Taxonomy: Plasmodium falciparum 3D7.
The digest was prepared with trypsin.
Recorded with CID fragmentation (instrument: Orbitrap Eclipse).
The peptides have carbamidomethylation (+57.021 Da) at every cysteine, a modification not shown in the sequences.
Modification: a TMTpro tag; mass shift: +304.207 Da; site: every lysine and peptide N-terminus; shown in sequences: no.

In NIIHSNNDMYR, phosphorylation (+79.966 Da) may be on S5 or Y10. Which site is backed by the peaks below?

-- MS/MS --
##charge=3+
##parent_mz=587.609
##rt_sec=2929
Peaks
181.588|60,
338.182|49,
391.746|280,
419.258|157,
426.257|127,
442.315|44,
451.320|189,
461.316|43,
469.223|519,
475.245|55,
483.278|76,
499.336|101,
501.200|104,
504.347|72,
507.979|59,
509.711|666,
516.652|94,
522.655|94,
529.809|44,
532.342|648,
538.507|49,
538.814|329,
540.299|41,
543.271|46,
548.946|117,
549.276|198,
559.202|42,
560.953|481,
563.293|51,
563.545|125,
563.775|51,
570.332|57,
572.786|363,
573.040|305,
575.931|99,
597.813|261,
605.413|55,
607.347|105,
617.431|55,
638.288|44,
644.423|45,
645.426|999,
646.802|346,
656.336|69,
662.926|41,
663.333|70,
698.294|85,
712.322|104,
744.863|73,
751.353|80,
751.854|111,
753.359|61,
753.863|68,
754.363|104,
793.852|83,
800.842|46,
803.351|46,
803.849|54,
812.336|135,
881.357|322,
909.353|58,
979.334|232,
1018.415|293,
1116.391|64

Take y3 at 469.223, b8++ at 646.802 and y6 at 812.336: this evidence fits S5 and not Y10. The site turns out to be S5: NIIHS[Phospho]NNDMYR.

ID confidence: confident, 99%
Marked peaks:
y2 338.18
b4++ 391.75
b1 419.26
b5-H3PO4++ 426.26
y3 469.22
b5++ 475.25
b6-H3PO4++ 483.28
a2 504.35
y8-H3PO4++ 509.71
b2 532.34
b7-H3PO4++ 540.30
b8-H3PO4++ 597.81
a3 617.43
b8-NH3++ 638.29
b3 645.43
b8++ 646.80
b9-H3PO4++ 663.33
y5 698.29
b9++ 712.32
b10-H3PO4++ 744.86
b10++ 793.85
y6 812.34
y7-H3PO4 881.36
y7 979.33
y8-H3PO4 1018.42
y8 1116.39